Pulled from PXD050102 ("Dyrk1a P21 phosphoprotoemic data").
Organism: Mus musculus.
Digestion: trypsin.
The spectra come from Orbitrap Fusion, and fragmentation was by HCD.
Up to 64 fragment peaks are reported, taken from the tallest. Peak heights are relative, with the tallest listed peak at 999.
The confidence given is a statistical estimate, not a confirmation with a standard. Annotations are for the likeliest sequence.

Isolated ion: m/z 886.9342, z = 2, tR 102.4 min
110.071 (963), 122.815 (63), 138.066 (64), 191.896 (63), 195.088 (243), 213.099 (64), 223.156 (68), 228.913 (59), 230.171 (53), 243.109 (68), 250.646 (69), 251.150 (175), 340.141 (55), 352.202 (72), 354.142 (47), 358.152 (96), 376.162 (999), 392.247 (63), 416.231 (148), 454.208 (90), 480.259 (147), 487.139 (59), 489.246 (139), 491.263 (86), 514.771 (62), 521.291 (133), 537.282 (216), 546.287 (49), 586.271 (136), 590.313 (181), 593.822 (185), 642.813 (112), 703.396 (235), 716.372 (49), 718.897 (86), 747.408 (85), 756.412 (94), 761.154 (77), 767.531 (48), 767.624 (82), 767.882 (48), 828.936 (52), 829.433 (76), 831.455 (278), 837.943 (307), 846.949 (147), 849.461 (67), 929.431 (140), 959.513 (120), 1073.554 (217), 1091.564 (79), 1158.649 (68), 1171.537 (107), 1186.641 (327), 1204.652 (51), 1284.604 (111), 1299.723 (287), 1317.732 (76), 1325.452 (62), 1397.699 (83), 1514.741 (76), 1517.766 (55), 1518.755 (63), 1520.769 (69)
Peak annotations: 376.16: y3+, 110.07: immonium H, 1186.64: b8-H3PO4+, 837.94: prec-H3PO4++, 1299.72: b9-H3PO4+, 831.46: b5-H3PO4+, 195.09: HG internal, 703.40: b4-H3PO4+, 1073.55: b7-H3PO4+, 590.31: b3-H3PO4+, 251.15: LH internal, 929.43: b5+, 489.25: y4+, 521.29: b2+, 959.51: b6-H3PO4+, 1284.60: b8+, 1171.54: b7+, 358.15: y3-H2O+, 718.90: b10-H3PO4++, 747.41: b11-H3PO4++, 1397.70: b9+, 243.11: QN internal, 223.16: LH-CO internal, 392.25: b1+, 716.37: y6+, 767.88: b10++
Candidate: [TMTpro]-SES[Phospho]LQQNLLHGY [very high, 99%]
Modified residues: a TMTpro tag on the N-terminus and phosphorylation on S3
Monoisotopic mass: 1771.8467 Da
Mass error: +4.0 ppm
Bond coverage: 8 of 11
Protein match: Phospholipid-transporting ATPase IA (Atp8a1, P70704)
Position in protein: 1124-1135
Order not shown by the fragments: S3-Q5, G11-Y12